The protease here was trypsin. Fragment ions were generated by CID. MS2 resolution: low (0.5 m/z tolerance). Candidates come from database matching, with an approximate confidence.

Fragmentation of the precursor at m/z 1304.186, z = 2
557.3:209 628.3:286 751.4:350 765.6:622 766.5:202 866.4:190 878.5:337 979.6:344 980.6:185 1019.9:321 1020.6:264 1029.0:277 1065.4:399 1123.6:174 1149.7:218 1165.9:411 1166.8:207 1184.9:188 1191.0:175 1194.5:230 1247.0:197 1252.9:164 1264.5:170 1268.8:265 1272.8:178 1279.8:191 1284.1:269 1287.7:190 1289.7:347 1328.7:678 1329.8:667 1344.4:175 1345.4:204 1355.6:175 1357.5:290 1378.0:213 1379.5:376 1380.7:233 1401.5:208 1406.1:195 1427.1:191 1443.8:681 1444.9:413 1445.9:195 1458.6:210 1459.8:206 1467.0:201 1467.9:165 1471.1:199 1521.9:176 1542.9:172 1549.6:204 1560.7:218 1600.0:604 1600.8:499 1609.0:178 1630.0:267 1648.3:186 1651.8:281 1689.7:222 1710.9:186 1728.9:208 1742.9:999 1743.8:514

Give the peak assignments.
557.3 = y5, 628.3 = y6 +A, 765.6 = y7 +H, 878.5 = y8 +I, 979.6 = y9 +T, 1165.9 = y10 +W, 1328.7 = y11 +Y, 1443.8 = y12 +D, 1542.9 = y13 +V, 1600.0 = y14 +G, 751.4 = b7, 1065.4 = b10 +EQG, 1279.8 = b12 +VD, 1710.9 = y15-NH3, 766.5 = y7 isotope, 980.6 = y9 isotope, 1166.8 = y10 isotope, 1329.8 = y11 isotope, 1444.9 = y12 isotope, 1600.8 = y14 isotope

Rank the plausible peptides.
(pyro)-QVLLDQAEQGVDYWTIHAGVLLR, secure

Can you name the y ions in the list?
y5, y6, y7, y8, y9, y10, y11, y12, y13 and y14.